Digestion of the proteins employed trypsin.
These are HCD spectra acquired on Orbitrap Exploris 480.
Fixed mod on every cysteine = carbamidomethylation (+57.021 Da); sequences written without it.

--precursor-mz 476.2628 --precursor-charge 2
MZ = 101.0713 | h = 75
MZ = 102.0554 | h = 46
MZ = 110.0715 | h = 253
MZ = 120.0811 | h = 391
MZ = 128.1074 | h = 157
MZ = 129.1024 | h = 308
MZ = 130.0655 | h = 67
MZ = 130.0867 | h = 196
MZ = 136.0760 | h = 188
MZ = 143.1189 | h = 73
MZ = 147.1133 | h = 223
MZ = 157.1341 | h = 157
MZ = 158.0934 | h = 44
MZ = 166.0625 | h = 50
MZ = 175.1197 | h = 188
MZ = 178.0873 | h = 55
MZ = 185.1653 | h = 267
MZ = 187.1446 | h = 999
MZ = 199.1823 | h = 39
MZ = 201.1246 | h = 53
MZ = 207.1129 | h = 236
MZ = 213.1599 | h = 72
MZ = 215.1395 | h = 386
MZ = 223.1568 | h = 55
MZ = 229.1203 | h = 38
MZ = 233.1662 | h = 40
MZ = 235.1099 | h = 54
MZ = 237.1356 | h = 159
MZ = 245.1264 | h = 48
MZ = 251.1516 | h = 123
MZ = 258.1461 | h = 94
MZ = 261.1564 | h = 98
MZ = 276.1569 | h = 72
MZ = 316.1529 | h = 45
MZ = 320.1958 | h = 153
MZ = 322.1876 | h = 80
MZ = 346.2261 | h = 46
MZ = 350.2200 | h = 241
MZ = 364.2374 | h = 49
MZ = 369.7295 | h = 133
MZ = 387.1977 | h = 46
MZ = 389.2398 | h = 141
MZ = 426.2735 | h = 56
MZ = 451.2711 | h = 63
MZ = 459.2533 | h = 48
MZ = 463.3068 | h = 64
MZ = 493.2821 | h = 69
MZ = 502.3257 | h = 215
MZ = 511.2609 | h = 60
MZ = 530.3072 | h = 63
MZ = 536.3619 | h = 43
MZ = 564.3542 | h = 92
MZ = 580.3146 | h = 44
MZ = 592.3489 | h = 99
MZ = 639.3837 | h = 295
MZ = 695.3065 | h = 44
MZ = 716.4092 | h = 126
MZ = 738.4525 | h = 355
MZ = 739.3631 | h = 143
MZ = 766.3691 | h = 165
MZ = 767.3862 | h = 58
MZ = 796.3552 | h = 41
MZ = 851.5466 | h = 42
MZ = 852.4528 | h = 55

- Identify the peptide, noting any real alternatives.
  1. VLDLSYNK (confidence 0.95)
2. VLDISYNK (confidence 0.05)

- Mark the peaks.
  y1-18 = 129.1024; y1-17 = 130.0867; immonium Y = 136.0760; y1 = 147.1133; a2 = 185.1653; b2 = 213.1599; y2 = 261.1564; y6 = 739.3631; y7 = 852.4528
Likely also present: TLVHLLEK (2+, m/z 476.80): b2 = 215.1395; y2 = 276.1569; y3 = 389.2398; b4 = 451.2711; y4 = 502.3257; b5 = 564.3542; y5 = 639.3837; y6 = 738.4525